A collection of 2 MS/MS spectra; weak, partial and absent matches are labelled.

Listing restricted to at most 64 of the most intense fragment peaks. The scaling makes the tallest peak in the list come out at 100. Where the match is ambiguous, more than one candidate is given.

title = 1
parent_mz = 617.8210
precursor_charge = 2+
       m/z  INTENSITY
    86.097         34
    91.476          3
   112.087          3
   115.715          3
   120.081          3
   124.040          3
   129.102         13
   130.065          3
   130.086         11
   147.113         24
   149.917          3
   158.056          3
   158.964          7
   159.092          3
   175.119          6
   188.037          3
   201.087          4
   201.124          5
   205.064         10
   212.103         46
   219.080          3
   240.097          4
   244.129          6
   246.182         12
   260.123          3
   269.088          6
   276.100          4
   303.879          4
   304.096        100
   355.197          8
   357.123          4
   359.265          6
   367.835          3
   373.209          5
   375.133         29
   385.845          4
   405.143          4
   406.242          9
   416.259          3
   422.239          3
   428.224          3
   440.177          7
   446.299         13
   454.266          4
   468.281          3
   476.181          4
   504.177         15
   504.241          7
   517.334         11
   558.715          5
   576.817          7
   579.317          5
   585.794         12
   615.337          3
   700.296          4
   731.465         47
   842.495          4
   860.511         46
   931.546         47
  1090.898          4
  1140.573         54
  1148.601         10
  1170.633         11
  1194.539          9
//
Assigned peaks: no assignments
Sequence: unassigned

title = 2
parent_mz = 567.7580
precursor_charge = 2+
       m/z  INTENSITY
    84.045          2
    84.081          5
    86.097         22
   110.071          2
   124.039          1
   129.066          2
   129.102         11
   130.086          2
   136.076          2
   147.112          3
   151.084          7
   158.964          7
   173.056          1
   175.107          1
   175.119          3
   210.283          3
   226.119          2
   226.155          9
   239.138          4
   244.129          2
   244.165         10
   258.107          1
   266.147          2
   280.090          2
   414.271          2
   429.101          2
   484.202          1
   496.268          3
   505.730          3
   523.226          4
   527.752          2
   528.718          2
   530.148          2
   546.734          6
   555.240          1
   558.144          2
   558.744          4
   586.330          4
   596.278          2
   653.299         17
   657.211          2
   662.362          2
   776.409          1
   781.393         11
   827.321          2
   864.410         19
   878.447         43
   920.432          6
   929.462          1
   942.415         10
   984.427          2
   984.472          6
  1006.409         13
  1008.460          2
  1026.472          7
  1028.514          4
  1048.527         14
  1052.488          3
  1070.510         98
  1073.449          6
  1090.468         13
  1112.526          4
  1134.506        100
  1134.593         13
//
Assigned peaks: no assignments
Sequence: not identified

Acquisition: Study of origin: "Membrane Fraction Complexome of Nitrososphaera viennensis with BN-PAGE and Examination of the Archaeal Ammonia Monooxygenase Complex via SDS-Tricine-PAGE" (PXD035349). Biological source: Nitrososphaera viennensis EN76. The peptides come from proteins digested with trypsin. The data come from Q Exactive HF. Fragments with a clear isotope pattern were recalculated as singly charged ions.